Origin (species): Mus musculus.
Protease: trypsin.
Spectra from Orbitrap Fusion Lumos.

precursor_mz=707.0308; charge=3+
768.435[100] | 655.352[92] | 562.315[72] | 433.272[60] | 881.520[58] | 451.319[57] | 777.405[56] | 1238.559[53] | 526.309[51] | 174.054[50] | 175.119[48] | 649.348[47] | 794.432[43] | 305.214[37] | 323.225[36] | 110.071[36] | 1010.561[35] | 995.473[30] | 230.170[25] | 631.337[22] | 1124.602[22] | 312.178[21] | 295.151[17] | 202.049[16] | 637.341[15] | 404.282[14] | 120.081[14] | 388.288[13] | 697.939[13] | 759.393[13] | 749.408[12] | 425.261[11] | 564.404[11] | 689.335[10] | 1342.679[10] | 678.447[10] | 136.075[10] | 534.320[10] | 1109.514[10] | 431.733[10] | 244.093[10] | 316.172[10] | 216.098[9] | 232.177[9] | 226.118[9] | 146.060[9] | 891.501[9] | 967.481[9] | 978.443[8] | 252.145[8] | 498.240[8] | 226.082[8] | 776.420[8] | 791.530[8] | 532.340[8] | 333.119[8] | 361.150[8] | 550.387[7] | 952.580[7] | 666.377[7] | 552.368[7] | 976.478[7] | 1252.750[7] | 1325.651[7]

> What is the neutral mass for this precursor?
2118.071 Da, the result of (m/z minus 1.00728) times 3.

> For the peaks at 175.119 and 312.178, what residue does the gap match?
A difference of 137.059 is observed; it matches histidine (H), residue mass 137.059.

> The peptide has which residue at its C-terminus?
Arginine, symbol R.

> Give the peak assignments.
175.119 y1, 312.178 y2, 425.261 y3, 526.309 y4, 655.352 y5, 768.435 y6, 881.520 y7, 1010.561 y8, 1124.602 y9, 1342.679 y10, 433.272 b1, 562.315 b2, 649.348 b3, 777.405 b4, 995.473 b5, 1109.514 b6, 1238.559 b7, 295.151 y2-NH3, 637.341 y5-H2O, 1325.651 y10-NH3, 631.337 b3-H2O, 759.393 b4-H2O, 978.443 b5-NH3, 534.320 a2, 749.408 a4, 967.481 a5, 216.098 int(SQ), 226.082 int(NE-H2O), 244.093 int(NE), 333.119 int(W[+31.9898]N), 110.071 imm. H, 305.214 tag ion

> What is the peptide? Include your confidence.
1) [+304.2071]-QESQW[+31.9898]NELLETLHR: very likely, 90%

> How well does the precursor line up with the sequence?
Taking 707.0295 as the calculated m/z, the error equals +1.9 ppm.

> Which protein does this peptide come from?
DENN domain-containing protein 1A (Dennd1a, Q8K382), residues 124 to 137 (not unique: other genes encoding it, 1).